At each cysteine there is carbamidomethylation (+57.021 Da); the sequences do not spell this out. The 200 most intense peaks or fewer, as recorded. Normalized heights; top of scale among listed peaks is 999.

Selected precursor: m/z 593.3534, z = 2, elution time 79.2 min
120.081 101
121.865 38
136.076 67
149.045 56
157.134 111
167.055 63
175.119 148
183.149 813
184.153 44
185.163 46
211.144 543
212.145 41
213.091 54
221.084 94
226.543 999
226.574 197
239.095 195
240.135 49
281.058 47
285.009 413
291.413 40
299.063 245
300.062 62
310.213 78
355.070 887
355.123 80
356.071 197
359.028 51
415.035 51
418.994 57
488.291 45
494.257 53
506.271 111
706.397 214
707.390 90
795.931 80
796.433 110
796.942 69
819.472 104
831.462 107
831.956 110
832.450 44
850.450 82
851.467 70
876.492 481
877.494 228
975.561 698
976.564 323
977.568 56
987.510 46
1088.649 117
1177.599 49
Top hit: PIVGLSISPFR
Conf.: 99%
Lower-ranked matches: none
Modified residues: none | Monoisotopic mass: 1184.6917 Da | Share of listed intensity explained: 42% | Observed mass: 1184.692 Da
Ions assigned: 183.149: a(2), 975.561: y(9), 211.144: b(2), 876.492: y(8), 976.564: y(9) 13C, 877.494: y(8) 13C, 175.119: y(1), 1088.649: y(10), 506.271: y(4), 819.472: y(7), 120.081: F immonium, 310.213: b(3), 977.568: y(9) 13C2, 184.153: a(2) 13C, 212.145: b(2) 13C

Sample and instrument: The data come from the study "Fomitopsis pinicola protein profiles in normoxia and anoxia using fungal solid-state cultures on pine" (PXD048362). Sample organism: Fomitopsis pinicola. The digestion used trypsin. The data come from Orbitrap Exploris 480.